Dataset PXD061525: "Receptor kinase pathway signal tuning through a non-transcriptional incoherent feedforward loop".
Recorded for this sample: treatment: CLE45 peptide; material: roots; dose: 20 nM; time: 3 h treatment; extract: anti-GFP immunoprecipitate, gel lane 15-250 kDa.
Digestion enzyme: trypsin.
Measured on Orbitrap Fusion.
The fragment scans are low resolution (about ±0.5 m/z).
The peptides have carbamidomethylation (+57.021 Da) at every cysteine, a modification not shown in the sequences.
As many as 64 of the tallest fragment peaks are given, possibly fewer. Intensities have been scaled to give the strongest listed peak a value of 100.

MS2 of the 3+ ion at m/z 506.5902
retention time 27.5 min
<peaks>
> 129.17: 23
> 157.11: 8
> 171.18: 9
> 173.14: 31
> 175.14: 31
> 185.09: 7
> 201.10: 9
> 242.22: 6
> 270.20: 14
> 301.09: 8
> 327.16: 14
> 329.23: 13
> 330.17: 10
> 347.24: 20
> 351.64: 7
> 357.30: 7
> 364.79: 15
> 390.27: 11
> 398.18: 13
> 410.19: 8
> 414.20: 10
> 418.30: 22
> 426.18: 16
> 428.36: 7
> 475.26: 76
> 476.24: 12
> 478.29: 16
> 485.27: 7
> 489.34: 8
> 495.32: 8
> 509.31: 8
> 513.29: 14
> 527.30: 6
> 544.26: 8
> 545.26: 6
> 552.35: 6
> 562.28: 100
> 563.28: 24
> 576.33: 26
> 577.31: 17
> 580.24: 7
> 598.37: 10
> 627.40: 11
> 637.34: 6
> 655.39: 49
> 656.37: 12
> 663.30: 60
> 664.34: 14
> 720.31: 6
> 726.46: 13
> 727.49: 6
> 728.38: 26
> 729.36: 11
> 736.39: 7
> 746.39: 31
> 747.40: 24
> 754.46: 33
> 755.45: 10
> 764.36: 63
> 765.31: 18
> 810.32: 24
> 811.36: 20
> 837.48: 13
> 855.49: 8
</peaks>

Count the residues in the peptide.
Length: 16 residues.

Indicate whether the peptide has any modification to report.
No.

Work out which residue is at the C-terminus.
Residue: arginine (R).

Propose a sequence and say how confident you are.
KISPGDGVTTSGAGDR
Posterior probability: 99%

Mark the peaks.
y1-H2O = 157.11; y1 = 175.14; b2 = 242.22; b3 = 329.23; y3 = 347.24; y4 = 418.30; b9++ = 428.36; y5 = 475.26; y5 13C = 476.24; y11-H2O++ = 509.31; b11-H2O++ = 513.29; y6-H2O = 544.26; y6 = 562.28; y6 13C = 563.28; b6-H2O = 580.24; b6 = 598.37; a7 = 627.40; b7-H2O = 637.34; b7 = 655.39; b7 13C = 656.37; y7 = 663.30; y7 13C = 664.34; b8-H2O = 736.39; b8 = 754.46; b8 13C = 755.45; y8 = 764.36; y8 13C = 765.31; b9-H2O = 837.48; b9 = 855.49

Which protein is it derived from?
Ribonuclease TUDOR 2 (TSN2, Q9FLT0), residues 463 to 478; the same sequence is also encoded elsewhere (other genes: 1).

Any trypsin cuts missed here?
The enzyme failed to cut after K1, giving a count of 1.

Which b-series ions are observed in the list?
b2, b3, b6, b7, b8 and b9.